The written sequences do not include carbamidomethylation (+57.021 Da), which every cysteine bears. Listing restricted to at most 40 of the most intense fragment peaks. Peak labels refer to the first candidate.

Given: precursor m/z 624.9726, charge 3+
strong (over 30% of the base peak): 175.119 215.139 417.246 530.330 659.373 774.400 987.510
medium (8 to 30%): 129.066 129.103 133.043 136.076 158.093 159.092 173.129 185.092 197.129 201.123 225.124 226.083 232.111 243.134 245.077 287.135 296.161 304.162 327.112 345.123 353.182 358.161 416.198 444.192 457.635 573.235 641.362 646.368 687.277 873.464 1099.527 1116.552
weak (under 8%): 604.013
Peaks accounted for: -
Peptide candidates: none found
Neutral mass: 1871.896 Da

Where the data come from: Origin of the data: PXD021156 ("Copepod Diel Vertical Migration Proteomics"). Conditions of this sample: organism: Pleuromamma xiphias; material: whole body (single copepod); setting: open ocean, subtropical Atlantic, plankton tow. The protease used was trypsin. MS2 spectra: HCD, acquired on Q Exactive.